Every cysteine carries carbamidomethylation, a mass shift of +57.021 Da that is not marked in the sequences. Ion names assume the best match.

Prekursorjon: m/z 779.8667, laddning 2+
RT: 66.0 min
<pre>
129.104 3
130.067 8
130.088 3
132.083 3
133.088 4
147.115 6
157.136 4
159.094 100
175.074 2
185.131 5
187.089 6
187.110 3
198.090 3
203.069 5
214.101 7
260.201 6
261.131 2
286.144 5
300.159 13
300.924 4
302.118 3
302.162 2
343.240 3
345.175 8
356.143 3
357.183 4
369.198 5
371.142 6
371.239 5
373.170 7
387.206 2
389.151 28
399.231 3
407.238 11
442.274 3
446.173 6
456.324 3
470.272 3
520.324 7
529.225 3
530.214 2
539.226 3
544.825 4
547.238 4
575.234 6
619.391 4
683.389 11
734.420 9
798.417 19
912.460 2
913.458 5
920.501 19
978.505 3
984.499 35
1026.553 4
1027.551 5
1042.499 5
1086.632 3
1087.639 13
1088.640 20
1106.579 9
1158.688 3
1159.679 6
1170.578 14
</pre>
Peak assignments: y1+ +K (147.115); y2+ +L (260.201); y3+ +M[Oxidation] (407.238); y4+ +L (520.324); y5+ +Y (683.389); y6+ +D (798.417); y7+ +W (984.499); y8+ +W (1170.578); b2+ +SD (203.069); b3+ +W (389.151); b4+ +W (575.234); y1-H2O+ (129.104); y1-NH3+ (130.088); y3-CH4SO+ (343.240); y4-CH4SO+ (456.324); y5-CH4SO+ (619.391); y6-CH4SO+ (734.420); y7-CH4SO+ (920.501); y8-CH4SO+ (1106.579); b3-H2O+ (371.142); a2+ (175.074); a4+ (547.238); LM[Oxidation] internal (261.131); DW internal (302.118); WW-CO internal (345.175); WW internal (373.170); DYLM[Oxidation] internal (539.226); immonium W (159.094)
Peptide candidates:
  SDWWWDYLM[Oxidation]LK (prob. 0.99)
PTMs: oxidation on M9; Elemental formula: C76H99N15O19S; Calculated mass: 1557.6962 Da; Mass error: +14.5 ppm; Protein: N-acetyltransferase domain-containing protein (CKN69_01220, A0A7Z8G5A2); Residues: 181-191; Species: Carnobacterium divergens; Order not shown by the fragments: S1-D2

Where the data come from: Sample conditions: material: bacterial cells; medium: meat simulation medium; time: exponential growth phase. The digest was prepared with trypsin. Instrument and fragmentation method: Q Exactive HF-X, HCD.